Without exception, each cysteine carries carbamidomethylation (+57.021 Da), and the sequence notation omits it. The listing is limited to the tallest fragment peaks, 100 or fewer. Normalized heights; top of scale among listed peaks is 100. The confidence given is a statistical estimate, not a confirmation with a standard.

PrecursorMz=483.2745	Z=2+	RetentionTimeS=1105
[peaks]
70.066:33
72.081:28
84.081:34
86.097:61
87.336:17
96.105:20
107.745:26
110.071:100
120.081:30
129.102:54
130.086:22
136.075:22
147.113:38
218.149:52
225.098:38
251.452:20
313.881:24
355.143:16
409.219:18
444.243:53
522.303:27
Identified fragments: y1 (147.113) | y2 (218.149) | y4 (444.243) | b2 (225.098) | b4 (409.219) | b5 (522.303) | y1-H2O (129.102) | y1-NH3 (130.086) | Imm-P (70.066) | Imm-K-NH3 (84.081) | Imm-L/I (86.097) | Imm-H (110.071)
Best match: HSLALPEAK [99%]
Modifications: none
Elemental formula: C43H72N12O13
Monoisotopic mass: 964.5342 Da
Precursor error: +0.3 ppm
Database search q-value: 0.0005
Protein's organism: Aspergillus brasiliensis
Observed mass: 964.534 Da
Order taken from the database: H1-S2, L3-A4, P6-E7

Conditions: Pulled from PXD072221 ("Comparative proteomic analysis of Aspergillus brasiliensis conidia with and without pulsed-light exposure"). The sample derives from Aspergillus brasiliensis CBS 101740. The sample: strain: CBS 101740; material: conidia; treatment: untreated control; dose: 0 J/cm2. Enzyme used for proteolysis: trypsin. The spectra were recorded on Q Exactive HF.